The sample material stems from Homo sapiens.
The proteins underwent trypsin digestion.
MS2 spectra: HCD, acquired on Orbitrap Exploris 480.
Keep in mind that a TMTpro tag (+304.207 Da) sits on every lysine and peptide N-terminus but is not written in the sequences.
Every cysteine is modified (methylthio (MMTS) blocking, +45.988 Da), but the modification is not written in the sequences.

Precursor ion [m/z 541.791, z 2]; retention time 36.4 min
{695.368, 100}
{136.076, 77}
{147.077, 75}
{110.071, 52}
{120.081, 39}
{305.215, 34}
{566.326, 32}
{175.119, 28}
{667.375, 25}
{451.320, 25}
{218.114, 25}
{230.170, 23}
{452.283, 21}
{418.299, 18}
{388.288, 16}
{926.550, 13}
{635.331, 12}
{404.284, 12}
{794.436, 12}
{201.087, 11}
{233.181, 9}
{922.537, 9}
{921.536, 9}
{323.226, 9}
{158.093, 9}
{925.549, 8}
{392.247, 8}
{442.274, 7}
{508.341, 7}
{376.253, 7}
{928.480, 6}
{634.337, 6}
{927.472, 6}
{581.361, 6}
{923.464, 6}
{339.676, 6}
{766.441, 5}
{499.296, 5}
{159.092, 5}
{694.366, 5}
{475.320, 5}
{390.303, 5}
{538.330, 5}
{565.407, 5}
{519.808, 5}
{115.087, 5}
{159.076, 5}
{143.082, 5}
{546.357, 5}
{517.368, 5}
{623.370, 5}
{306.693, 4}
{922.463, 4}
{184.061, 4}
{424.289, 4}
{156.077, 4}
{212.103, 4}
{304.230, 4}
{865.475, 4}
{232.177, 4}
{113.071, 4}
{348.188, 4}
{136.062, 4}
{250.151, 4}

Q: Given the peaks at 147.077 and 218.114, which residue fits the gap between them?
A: That is a gap of 71.037, so it matches alanine (A) (residue mass 71.037).

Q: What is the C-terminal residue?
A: The residue is glutamine (Q).

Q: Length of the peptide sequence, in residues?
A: 7 residues long.

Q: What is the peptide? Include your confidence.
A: FNEVAAQ, probability 98%

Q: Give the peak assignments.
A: b3+ 695.368; y1+ 147.077; immonium F 120.081; intact tag 305.215; b2+ 566.326; a3+ 667.375; y2+ 218.114; b1+ 452.283; b4+ 794.436; y2-NH3+ 201.087; a4+ 766.441; a2+ 538.330; a1+ 424.289; b5+ 865.475